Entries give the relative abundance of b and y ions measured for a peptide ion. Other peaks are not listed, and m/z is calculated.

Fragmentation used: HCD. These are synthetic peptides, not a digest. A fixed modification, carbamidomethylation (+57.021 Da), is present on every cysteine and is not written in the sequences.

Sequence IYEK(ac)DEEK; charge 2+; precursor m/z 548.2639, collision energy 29
(819.373,100) (y6);
(982.436,74) (y7);
(690.330,25) (y5);
(491.722,22) (y7++);
(277.155,20) (b2);
(820.372,20) (b6);
(520.225,10) (y4);
(276.155,5) (y2);
(691.330,5) (b5);
(147.113,4) (y1);
(405.198,4) (y3);
(406.197,3) (b3);
(410.190,1) (y6++)

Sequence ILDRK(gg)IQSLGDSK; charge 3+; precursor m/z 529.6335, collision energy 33
(737.405,100) (y12++);
(680.863,91) (y11++);
(234.145,78) (y2);
(606.309,49) (y6);
(406.193,23) (y4);
(734.368,20) (y7);
(147.113,19) (y1);
(740.441,18) (b5);
(519.277,15) (y5);
(227.175,11) (b2);
(623.349,11) (y10++);
(853.525,9) (b6);
(349.172,8) (y3);
(427.266,7) (b6++);
(677.378,6) (b11++);
(491.296,5) (b7++);
(534.812,5) (b8++);
(847.452,5) (y8);
(1068.616,5) (b8);
(370.724,3) (b5++);
(498.303,3) (b4)

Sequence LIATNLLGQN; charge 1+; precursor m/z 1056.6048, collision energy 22
(626.387,100) (b6);
(739.471,77) (b7);
(924.551,59) (b9);
(513.303,41) (b5);
(830.437,26) (y8);
(796.493,21) (b8);
(759.400,19) (y7);
(544.309,15) (y5);
(658.352,15) (y6);
(431.225,9) (y4);
(227.175,2) (b2);
(261.119,2) (y2);
(318.141,2) (y3);
(399.260,2) (b4);
(298.213,1) (b3)

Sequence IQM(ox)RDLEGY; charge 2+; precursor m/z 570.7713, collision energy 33
(182.081,100) (y1);
(239.103,65) (y2);
(902.440,45) (b7);
(899.393,39) (y7);
(660.313,30) (b5);
(773.397,25) (b6);
(959.461,24) (b8);
(1027.451,20) (y8);
(242.150,17) (b2);
(752.357,14) (y6);
(330.660,11) (b5++);
(387.202,4) (b6++);
(451.724,4) (b7++);
(514.229,3) (y8++);
(545.286,3) (b4);
(368.145,2) (y3);
(389.185,1) (b3)